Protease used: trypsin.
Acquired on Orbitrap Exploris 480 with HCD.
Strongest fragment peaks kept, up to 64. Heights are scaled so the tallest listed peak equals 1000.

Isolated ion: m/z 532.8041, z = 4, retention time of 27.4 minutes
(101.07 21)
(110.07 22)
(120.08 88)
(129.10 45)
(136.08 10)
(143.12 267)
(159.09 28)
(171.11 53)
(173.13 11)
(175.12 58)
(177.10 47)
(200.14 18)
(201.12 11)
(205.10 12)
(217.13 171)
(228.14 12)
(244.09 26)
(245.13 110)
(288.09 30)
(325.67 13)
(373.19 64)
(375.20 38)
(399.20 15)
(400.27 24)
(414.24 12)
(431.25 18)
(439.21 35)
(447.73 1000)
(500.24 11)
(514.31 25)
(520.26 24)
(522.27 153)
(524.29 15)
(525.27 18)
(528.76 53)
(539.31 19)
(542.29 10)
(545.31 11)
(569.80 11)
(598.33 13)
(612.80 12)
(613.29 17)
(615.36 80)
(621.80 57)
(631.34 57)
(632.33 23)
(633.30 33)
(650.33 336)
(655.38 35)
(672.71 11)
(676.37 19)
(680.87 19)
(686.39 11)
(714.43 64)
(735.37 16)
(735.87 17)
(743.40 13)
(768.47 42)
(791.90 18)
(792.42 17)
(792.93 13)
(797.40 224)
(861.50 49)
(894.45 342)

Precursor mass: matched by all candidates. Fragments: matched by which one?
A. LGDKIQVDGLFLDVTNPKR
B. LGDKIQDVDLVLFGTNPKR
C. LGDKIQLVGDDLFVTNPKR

LGDKIQLVGDDLFVTNPKR, option C. Matched ions (b and y): 9 for A, 7 for B and 14 for C.

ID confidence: very strong
Interpreted peaks: 101.07 immonium Q; 120.08 immonium F; 143.12 a(2); 171.11 b(2); 175.12 y(1); 288.09 int. GDD; 400.27 y(3); 414.24 b(4); 431.25 y(7)(2+); 514.31 y(4); 545.31 y(9)(2+); 598.33 y(5)-17; 615.36 y(5); 631.34 y(11)(2+); 655.38 b(6); 680.87 y(12)(2+); 714.43 y(6); 768.47 b(7); 792.93 y(14)-17(2+); 861.50 y(7)
Probably co-isolated: GIPFQFAER, charge 2, m/z 532.78; its peaks: 375.20 y(3); 522.27 y(4); 650.33 y(5); 797.40 y(6); 894.45 y(7)